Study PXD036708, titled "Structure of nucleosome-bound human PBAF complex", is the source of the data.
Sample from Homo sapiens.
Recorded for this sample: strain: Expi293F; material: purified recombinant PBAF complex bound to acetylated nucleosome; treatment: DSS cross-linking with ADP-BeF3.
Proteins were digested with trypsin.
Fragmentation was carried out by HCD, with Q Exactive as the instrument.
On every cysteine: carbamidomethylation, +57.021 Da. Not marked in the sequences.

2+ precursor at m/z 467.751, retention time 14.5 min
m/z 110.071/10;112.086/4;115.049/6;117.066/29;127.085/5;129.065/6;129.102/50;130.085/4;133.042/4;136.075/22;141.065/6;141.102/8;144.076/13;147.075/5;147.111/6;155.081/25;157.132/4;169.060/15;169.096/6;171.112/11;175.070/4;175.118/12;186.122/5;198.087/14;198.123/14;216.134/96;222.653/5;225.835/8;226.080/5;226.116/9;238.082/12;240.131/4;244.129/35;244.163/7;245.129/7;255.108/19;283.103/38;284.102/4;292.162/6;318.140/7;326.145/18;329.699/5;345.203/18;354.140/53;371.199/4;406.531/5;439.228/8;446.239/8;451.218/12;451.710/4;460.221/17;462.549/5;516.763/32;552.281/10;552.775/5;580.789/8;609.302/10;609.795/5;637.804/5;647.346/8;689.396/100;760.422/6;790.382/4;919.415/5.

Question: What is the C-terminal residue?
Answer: Lysine, written K.

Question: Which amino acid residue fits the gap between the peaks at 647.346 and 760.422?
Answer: The peaks are 113.076 apart, matching leucine or isoleucine (L/I) with residue mass 113.084.

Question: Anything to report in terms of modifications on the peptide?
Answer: No modification to report.

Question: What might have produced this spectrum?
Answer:
- SSLYIHSK, 95%

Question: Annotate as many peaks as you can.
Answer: 110.07 imm H | 129.10 y1-H2O+ | 130.09 y1-NH3+ | 136.08 imm Y | 147.08 a2+ | 147.11 y1+ | 175.07 b2+ | 216.13 y2-H2O+ | 371.20 y3+ | 451.22 b4+ | 647.35 y5+ | 760.42 y6+

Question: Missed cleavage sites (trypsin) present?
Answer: None were missed.